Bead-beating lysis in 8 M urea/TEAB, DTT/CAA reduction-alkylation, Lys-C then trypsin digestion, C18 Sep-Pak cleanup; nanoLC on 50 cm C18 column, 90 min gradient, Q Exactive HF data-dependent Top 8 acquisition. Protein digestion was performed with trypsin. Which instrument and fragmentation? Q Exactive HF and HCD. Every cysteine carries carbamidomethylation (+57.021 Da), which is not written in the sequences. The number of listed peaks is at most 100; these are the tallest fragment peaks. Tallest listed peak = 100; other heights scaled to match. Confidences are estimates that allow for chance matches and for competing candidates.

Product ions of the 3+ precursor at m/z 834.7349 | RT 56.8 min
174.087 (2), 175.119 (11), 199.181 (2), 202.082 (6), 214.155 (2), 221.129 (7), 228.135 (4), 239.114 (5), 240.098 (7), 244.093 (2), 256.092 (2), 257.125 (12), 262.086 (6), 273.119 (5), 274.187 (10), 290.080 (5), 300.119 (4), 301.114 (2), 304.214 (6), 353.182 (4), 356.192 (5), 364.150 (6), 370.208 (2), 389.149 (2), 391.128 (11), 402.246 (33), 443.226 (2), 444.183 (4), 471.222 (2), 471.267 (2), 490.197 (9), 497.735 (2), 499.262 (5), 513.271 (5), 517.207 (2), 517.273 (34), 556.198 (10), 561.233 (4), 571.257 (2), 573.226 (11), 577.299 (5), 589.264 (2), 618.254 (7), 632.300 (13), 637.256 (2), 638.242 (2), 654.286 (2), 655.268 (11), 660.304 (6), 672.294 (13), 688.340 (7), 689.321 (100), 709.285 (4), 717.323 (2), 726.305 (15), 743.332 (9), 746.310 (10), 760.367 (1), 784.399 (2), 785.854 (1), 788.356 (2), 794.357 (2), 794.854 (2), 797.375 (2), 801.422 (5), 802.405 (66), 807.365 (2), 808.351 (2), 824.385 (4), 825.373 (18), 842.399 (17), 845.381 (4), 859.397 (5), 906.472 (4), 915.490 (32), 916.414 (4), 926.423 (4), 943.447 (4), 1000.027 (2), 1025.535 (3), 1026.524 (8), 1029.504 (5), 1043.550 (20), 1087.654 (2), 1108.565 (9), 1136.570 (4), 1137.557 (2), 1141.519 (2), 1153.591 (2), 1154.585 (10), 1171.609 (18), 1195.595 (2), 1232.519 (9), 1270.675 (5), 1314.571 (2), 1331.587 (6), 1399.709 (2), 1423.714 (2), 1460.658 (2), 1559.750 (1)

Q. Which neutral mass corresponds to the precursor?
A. It comes to 2501.183 Da, via (m/z − 1.00728) × 3.

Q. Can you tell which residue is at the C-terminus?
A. Arginine (R).

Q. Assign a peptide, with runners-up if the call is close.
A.
- NSAGNEVAVTCEVQQLLGDN[Deamidated]QVR - 0.98

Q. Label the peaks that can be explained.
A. a2 = 174.087 | y1 = 175.119 | b2 = 202.082 | VQ internal = 228.135 | NE internal = 244.093 | b3-NH3 = 256.092 | QQ internal = 257.125 | TC internal = 262.086 | b3 = 273.119 | y2 = 274.187 | CE internal = 290.080 | GNE internal = 301.114 | VQQ internal = 356.192 | QQL internal = 370.208 | CEV internal = 389.149 | TCE internal = 391.128 | y3 = 402.246 | b5 = 444.183 | VTCE internal = 490.197 | y4-H2O = 499.262 | y9-H2O 2+ = 513.271 | CEVQ internal = 517.207 | y4 = 517.273 | b6-NH3 = 556.198 | b6 = 573.226 | y10-H2O 2+ = 577.299 | y5 = 632.300 | b7-H2O = 654.286 | b7-NH3 = 655.268 | b7 = 672.294 | y6 = 689.321 | b8-NH3 = 726.305 | b8 = 743.332 | y7-H2O = 784.399 | y7 = 802.405 | b9-H2O = 824.385 | b9-NH3 = 825.373 | b9 = 842.399 | y8 = 915.490 | b10-NH3 = 926.423 | b10 = 943.447 | y9-H2O = 1025.535 | y9-NH3 = 1026.524 | y9 = 1043.550 | y10-H2O = 1153.591 | y10-NH3 = 1154.585 | y10 = 1171.609 | b12 = 1232.519 | y11 = 1270.675 | b13-NH3 = 1314.571 | b13 = 1331.587 | y12 = 1399.709 | y13 = 1559.750

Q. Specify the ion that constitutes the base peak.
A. m/z 689.321, ion y6, the last 6 residues (GDNQVR), charge 1+.